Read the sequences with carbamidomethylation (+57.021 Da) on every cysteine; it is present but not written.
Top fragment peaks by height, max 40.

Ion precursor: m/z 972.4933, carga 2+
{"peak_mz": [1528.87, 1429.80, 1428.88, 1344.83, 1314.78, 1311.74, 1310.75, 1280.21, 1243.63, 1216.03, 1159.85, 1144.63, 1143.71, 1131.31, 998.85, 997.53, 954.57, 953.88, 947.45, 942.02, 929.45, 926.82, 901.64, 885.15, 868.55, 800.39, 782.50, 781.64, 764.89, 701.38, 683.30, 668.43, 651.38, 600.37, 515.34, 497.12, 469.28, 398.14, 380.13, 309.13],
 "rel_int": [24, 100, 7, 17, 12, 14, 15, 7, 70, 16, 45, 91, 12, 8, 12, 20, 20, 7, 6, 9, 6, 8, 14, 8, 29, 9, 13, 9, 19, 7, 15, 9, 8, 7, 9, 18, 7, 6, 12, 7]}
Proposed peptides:
1. EAGSAVDAVFESIQNSLAK[Label:13C(6)15N(2)]	almost certain
Modifications: a heavy SILAC label on K19; Theoretical neutral mass: 1942.9727 Da; Error: -0.4 ppm; Intensity explained: 63%; Bonds covered: 9 of 18; Protein: DNA-binding protein HU (hup, Q99U17); Protein's organism: Staphylococcus aureus; Neutral mass: 1942.972 Da; Order taken from the database: E1-A5, Q14-K19
Matched peaks: y6+ 668.43, y7+ 781.64, y8+ 868.55, y9+ 997.53, y10+ 1144.63, y11+ 1243.63, y12+ 1314.78, y13+ 1429.80, y14+ 1528.87, y14++ 764.89, b6+ 515.34, b8+ 701.38, b9+ 800.39, b10+ 947.45, y6-NH3+ 651.38, b5-H2O+ 398.14, b8-H2O+ 683.30, b9-H2O+ 782.50, b10-H2O+ 929.45

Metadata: organism=Staphylococcus aureus subsp. aureus str. Newman. The proteins underwent trypsin digestion. Fragmented by CID. Fragment m/z values are accurate only to about 0.5.